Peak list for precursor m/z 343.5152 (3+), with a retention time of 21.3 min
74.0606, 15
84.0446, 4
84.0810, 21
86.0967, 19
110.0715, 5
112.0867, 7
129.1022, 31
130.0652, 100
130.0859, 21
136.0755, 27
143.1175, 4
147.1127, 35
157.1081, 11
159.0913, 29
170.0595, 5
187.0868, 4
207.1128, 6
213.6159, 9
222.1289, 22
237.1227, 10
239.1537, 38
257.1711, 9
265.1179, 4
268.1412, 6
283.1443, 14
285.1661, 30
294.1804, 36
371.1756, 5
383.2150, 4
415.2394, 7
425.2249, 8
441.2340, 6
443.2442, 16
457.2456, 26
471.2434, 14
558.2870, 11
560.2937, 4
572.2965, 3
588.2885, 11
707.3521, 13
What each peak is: y2 at 294.1804, y1 at 147.1127, y1-18 at 129.1022, b2 at 285.1661, imm W at 159.0913, imm Y at 136.0755, y3 at 457.2456, y1-17 at 130.0859, imm K-17 at 84.0810, a3 at 443.2442, y1^2 at 74.0606, b3 at 471.2434, y4 at 558.2870, internal-TY-28 at 237.1227, a2 at 257.1711, imm R-17 at 112.0867, b2-17 at 268.1412, internal-TY at 265.1179, imm Q-17 at 84.0446, b4 at 572.2965
Best match: RQWTYFK
Probability correct: 0.99
Other candidates: none
Modified residues: none | Elemental formula: C50H69N13O11 | Precursor mass error: -0.2 ppm | Explained intensity: 54% | Bonds covered: 5 of 6 | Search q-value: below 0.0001 | Protein match: MSC1 protein (SMACR_07332, A0A8S8ZCX6) | Location: 486-492 | Stretches of unproven order: R1-Q2

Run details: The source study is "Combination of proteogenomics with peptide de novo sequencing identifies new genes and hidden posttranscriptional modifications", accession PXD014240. The sample was prepared from Sordaria macrospora. The sample: strain: R19027 (wild type); genotype: wild type; genome: PRJNA391581; material: mycelium; time: 7 days; medium: BMM liquid medium; method: trypsin digestion, pH 8. Protease used: trypsin.